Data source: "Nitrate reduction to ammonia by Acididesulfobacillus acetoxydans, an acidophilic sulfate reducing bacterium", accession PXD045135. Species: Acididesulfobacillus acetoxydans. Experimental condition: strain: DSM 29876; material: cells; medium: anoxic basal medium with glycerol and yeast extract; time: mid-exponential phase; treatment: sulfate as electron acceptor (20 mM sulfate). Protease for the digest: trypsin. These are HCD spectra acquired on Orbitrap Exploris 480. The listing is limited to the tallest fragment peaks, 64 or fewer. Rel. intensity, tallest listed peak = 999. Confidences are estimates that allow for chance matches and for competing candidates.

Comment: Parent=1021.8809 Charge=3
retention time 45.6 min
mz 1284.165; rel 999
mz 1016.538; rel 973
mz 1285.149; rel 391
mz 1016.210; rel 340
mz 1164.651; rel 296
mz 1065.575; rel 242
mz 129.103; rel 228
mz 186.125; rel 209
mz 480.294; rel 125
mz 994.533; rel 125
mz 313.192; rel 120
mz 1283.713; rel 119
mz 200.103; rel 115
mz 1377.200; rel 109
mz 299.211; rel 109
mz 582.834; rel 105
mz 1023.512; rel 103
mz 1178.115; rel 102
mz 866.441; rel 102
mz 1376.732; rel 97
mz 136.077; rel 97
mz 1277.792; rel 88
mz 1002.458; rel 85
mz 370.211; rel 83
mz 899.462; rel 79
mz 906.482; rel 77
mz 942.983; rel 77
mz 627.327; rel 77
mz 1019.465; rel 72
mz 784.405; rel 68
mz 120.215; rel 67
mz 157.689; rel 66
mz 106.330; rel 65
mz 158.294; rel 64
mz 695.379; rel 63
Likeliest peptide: QALGKPDVESLDLYEQIVAKTNEIFSR
Match confidence: fairly high, 90%
Mods: none
Formula: C136H219N35O45
Precursor error: +9.3 ppm
Intensity explained: 47%
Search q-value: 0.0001
Neutral mass: 3062.621 Da
Order not shown by the fragments: Q1-A2, K5-D12, L13-I17, T21-R27
Peak identities:
1016.538 parent-NH3+++ 13C
1016.210 parent-NH3+++
1164.651 y10
1065.575 y9
480.294 b5-H2O
994.533 y8
313.192 b3
200.103 b2
299.211 internal-LGK
582.834 y10++
866.441 y7
136.077 immonium Y
370.211 b4
627.327 b12++